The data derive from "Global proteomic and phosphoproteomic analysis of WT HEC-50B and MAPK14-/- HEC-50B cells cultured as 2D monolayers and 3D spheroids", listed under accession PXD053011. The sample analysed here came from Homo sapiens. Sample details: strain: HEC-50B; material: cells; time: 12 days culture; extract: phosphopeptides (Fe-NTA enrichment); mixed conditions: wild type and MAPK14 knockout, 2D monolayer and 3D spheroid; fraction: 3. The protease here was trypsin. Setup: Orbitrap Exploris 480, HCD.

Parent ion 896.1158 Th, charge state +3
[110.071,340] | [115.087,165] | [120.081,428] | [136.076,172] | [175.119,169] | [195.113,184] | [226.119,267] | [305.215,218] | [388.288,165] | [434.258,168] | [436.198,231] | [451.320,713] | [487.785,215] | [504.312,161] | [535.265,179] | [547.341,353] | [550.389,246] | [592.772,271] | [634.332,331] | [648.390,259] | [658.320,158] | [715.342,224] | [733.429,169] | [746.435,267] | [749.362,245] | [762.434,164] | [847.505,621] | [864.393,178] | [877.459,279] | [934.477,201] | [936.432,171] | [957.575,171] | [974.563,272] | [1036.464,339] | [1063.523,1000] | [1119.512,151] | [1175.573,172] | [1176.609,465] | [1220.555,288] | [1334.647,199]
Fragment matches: 175.119 y1 | 436.198 y3 | 535.265 y4 | 634.332 y5 | 749.362 y6 | 864.393 y7 | 1036.464 y9 | 434.258 b1 | 547.341 b2 | 648.390 b3 | 762.434 b4 | 877.459 b5 | 934.477 b6 | 1063.523 b7 | 1176.609 b8 | 1119.512 y10-CH4SO | 1220.555 y11-CH4SO | 305.215 whole tag
Proposed sequence: (tmtpro)-ELTNDGELILTM(ox)TADDVVC(cam)TR, probability 99%
Calculated mass: 2685.3162 Da
Share of listed intensity explained: 48%
Cleavages seen: 15 of 20
Protein match: Cellular retinoic acid-binding protein 2 (CRABP2, P29373)
Neutral mass: 2685.326 Da